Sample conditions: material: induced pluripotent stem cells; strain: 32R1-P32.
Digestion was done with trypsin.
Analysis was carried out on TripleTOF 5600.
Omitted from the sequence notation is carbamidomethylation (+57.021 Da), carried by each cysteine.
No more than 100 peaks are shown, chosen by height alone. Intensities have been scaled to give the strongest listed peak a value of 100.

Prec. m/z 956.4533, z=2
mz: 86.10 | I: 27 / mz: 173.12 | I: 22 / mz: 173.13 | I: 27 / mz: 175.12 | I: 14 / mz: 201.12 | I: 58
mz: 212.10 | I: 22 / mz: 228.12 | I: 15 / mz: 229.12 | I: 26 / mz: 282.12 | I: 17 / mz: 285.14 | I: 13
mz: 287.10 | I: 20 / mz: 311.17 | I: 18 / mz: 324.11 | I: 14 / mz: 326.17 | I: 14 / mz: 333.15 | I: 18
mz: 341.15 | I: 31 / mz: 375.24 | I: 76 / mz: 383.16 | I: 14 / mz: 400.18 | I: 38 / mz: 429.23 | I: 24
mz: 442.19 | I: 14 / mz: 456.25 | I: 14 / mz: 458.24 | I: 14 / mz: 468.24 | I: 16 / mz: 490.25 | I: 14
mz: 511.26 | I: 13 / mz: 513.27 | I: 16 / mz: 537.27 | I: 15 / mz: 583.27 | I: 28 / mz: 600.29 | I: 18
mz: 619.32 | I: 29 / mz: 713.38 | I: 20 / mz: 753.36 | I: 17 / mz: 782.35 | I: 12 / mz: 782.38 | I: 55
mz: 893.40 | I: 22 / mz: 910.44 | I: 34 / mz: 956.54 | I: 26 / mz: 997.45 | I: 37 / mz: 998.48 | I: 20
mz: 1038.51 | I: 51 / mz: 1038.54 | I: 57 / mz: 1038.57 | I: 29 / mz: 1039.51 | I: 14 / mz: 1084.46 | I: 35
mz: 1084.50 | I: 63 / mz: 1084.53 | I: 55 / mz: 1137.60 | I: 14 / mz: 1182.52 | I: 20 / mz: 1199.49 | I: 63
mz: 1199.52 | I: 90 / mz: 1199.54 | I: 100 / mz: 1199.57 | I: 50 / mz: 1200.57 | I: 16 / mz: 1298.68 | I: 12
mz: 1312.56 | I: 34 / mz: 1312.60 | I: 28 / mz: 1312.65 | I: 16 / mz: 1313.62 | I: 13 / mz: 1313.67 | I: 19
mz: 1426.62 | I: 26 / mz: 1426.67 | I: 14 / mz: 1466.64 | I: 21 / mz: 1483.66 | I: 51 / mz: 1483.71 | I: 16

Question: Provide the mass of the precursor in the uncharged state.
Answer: With 1.00728 as the proton mass, (m/z − 1.00728) × 2 = 1910.892 Da.

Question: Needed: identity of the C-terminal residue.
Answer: Arginine, R.

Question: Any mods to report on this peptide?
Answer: No, none.

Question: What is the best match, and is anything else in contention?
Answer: SLLDGNIDSSQYEDSLR [99%]

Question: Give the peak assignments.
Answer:
y1	175.12
y3	375.24
y4	490.25
y6	782.38
y7	910.44
y8	997.45
y9	1084.50
y10	1199.52
y11	1312.60
y12	1426.62
y13	1483.66
b2	201.12
b4	429.23
b6	600.29
b7	713.38
y7-NH3	893.40
y13-NH3	1466.64
b5-H2O	468.24
b6-NH3	583.27
internal LD	229.12
internal DGN	287.10
internal LDGN	400.18
immonium L/I	86.10

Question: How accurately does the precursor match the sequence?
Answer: The calculated m/z equals 956.4502; accordingly, the error equals +3.3 ppm.

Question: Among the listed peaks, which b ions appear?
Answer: b2, b4, b6 and b7.

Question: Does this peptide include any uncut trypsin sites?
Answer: Missed cleavages: none.